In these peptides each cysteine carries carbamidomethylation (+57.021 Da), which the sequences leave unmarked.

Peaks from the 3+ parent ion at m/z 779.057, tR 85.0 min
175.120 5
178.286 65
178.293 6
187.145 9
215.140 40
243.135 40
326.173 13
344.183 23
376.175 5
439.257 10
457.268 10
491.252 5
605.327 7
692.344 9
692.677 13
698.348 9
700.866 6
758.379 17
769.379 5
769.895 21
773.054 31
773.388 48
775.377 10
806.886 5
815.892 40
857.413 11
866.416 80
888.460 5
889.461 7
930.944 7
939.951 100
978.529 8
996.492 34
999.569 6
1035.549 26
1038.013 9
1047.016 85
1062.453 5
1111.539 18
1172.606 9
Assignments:
ion	m/z
y1+	175.120
a2+	215.140
b2+	243.135
b3-H2O+	326.173
b3+	344.183
b4-H2O+	439.257
b4+	457.268
int(ETLF)	491.252
y5+	605.327
y18+++	698.348
y12++	700.866
y13++	758.379
parent-H2O+++	773.054
parent-NH3+++	773.388
y14-H2O++	806.886
y14++	815.892
b15-NH3++	857.413
y15++	866.416
y16-H2O++	930.944
y16++	939.951
y8+	978.529
y17++	996.492
y9+	1035.549
y18-H2O++	1038.013
y18++	1047.016
y19++	1111.539
y10+	1172.606
Top candidate: IETLFTN(+0.98)DLDHGPYISETLR
Estimated probability: 99%
Modifications: deamidation on N7
Formula: C104H159N25O36
Bond coverage: 13 of 19
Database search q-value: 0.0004

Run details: Source organism: Escherichia coli. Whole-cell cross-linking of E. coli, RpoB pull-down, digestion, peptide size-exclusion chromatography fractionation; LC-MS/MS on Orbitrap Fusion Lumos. Recorded for this sample: fraction: peptide SEC fraction 11. The enzyme used for digestion was trypsin. Fragmentation was carried out by HCD, with Orbitrap Fusion Lumos as the instrument.